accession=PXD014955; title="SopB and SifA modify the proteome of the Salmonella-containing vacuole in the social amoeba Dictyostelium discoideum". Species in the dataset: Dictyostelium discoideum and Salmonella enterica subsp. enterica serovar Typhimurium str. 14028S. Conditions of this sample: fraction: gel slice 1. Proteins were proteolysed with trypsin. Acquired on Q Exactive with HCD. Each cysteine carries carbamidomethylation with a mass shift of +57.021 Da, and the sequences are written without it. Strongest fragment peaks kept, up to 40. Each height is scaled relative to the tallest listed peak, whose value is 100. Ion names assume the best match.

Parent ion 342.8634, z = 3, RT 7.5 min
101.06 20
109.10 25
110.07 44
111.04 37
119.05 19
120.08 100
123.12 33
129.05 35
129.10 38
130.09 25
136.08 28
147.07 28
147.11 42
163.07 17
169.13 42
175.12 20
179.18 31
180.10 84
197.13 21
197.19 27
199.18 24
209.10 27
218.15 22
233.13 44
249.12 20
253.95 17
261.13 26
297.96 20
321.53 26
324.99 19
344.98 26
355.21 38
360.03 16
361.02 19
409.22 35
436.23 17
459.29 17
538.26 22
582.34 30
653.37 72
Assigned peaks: 110.07 imm. H, 129.10 y1-H2O+, 130.09 y1-NH3+, 147.11 y1+, 197.13 b2-CH4SO+, 218.15 y2+, 233.13 a2+, 261.13 b2+, 321.53 precursor-CH4SO+++, 355.21 y3+, 436.23 ANIH internal, 582.34 y5+, 653.37 y6+
ID: IM[Oxidation]IANIHAK
Match probability: 99%
Competing matches: -
Precursor mass error: -0.8 ppm; Matched intensity: 35%; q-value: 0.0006; Protein match: J domain-containing protein (dnajc13, Q54LZ3); Position in protein: 1721-1729; Measured neutral mass: 1025.568 Da